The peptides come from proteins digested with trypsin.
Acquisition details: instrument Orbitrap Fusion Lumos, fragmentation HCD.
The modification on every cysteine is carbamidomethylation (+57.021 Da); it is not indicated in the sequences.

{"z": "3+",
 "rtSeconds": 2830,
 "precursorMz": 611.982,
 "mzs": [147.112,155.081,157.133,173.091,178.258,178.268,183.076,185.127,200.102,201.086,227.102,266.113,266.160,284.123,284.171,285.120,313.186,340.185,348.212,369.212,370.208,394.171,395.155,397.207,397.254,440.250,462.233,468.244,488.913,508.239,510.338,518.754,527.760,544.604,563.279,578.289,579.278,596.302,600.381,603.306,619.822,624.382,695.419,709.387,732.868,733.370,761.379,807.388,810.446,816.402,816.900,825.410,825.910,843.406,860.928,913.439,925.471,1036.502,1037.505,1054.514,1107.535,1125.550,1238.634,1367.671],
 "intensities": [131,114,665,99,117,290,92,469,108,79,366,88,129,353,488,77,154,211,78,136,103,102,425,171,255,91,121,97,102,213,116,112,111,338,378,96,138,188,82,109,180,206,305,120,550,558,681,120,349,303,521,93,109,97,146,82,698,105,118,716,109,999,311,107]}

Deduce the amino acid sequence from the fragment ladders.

With a charge of 3+, the precursor at m/z 611.982 amounts to 1832.924 Da as a neutral molecule.

Beginning at water plus a proton (19.018), read the y ions from the C-terminus:
y1 147.112: +128.094 = K
y2 284.171: +137.059 = H
y3 397.254: +113.083 = L/I
y4 510.338: +113.084 = L/I
y5 624.382: +114.044 = N
y6 695.419: +71.037 = A
y7 810.446: +115.027 = D
y8 925.471: +115.025 = D
y9 1054.514: +129.043 = E
y10 1125.550: +71.036 = A
y11 1238.634: +113.084 = L/I
y12 1367.671: +129.037 = E
Remainder from the last y ion to MH+: 466.26 = a gap that this step does not resolve

Beginning at a proton (1.007), read the b ions from the N-terminus:
b2 185.127: +184.120 = a gap that may be A + L/I (this step gives no order)
b3 313.186: +128.059 = Q
b4 370.208: +57.022 = G
b6 596.302: +226.094 = a gap that may be E + P (this step gives no order)
b7 709.387: +113.085 = L/I

Given the precursor mass, the b ion at 370.208 and the y ion at 1367.671 break bonds that are 97.06 apart: P

So far the sequence reads <gap 184.120>QGPELAEDDANLLHK, with masses in place of the unread parts. Read L as L or I.

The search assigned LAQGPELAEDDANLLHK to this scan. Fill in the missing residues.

Gap 184.120 -> LA (184.121)
The peptide's calculated mass is 1832.927 Da.

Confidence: firm
Fragment assignments: 147.112: y1, 284.171: y2, 397.254: y3, 510.338: y4, 624.382: y5, 695.419: y6, 348.212: y6²⁺, 810.446: y7, 925.471: y8, 1054.514: y9, 527.760: y9²⁺, 1125.550: y10, 563.279: y10²⁺, 1238.634: y11, 619.822: y11²⁺, 1367.671: y12, 732.868: y13²⁺, 761.379: y14²⁺, 825.410: y15²⁺, 860.928: y16²⁺, 185.127: b2, 313.186: b3, 370.208: b4, 596.302: b6, 709.387: b7, 266.160: y2-H2O, 1036.502: y9-H2O, 518.754: y9-H2O²⁺, 1107.535: y10-H2O, 816.402: y15-H2O²⁺, 816.900: y15-NH3²⁺, 578.289: b6-H2O, 579.278: b6-NH3, 157.133: a2, 155.081: int(GP), 173.091: int(AE-CO), 183.076: int(AE-H2O), 200.102: int(AQ), 201.086: int(AE), 227.102: int(PE), 266.113: int(GPE-H2O), 284.123: int(GPE), 340.185: int(PEL), 397.207: int(GPEL), 733.370: y13²⁺ 13C, 825.910: y15²⁺ 13C, 1037.505: y9-H2O 13C